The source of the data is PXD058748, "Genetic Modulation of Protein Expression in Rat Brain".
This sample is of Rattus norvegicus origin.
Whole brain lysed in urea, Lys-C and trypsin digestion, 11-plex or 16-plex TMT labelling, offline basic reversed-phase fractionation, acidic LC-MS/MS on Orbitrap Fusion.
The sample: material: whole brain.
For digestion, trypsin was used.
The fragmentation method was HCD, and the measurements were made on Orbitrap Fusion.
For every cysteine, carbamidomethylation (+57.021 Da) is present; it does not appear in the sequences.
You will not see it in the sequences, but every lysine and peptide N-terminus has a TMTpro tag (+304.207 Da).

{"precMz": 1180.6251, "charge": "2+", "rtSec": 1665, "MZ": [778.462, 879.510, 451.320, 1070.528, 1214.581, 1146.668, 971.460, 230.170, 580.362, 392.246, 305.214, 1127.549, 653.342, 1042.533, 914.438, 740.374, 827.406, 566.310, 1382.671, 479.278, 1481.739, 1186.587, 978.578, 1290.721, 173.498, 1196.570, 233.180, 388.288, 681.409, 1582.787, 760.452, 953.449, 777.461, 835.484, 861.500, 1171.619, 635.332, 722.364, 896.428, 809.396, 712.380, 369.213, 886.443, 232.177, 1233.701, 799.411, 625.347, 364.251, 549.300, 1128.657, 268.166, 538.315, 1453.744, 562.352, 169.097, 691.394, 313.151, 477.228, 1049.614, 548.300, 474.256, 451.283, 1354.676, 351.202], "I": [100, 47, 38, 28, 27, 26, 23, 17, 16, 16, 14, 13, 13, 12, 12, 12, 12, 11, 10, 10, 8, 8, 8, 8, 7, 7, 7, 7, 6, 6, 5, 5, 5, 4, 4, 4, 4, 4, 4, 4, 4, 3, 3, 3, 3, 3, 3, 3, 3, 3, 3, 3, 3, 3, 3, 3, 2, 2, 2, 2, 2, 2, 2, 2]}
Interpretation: SSSSSSSGVGSPAVTPTEK
Reliability: confident, 99%
Elemental formula: C86[13C]14H168N22[15N]4O38
Monoisotopic mass: 2359.2364 Da
Precursor error: -0.3 ppm
Matched intensity: 90%
Bonds covered: 18 of 18
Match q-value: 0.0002
Protein: SLIT-ROBO Rho GTPase activating protein 3 (Srgap3, A0A8I6GHT9)
Interpreted peaks: int(PA) at 169.097, int(PAV) at 268.166, tag ion at 305.214, int(GSPA) at 313.151, a1 at 364.251, int(PAVT) at 369.213, b1 at 392.246, a2 at 451.283, y1 at 451.320, b2 at 479.278, a3 at 538.315, b3-H2O at 548.300, y2-H2O at 562.352, b3 at 566.310, y2 at 580.362, a4 at 625.347, b4-H2O at 635.332, b4 at 653.342, y3 at 681.409, a5 at 712.380, b5-H2O at 722.364, b5 at 740.374, y4-H2O at 760.452, y4 at 778.462, a6 at 799.411, b6-H2O at 809.396, b6 at 827.406, y5-H2O at 861.500, y5 at 879.510, a7 at 886.443, b7-H2O at 896.428, b7 at 914.438, b8-H2O at 953.449, b8 at 971.460, y6 at 978.578, a9 at 1042.533, y7 at 1049.614, b9 at 1070.528, b10 at 1127.549, y8-H2O at 1128.657, y8 at 1146.668, parent-H2O^2 at 1171.619, a11 at 1186.587, b11-H2O at 1196.570, b11 at 1214.581, y9 at 1233.701, y10 at 1290.721, a13 at 1354.676, b13 at 1382.671, a14 at 1453.744, b14 at 1481.739, b15 at 1582.787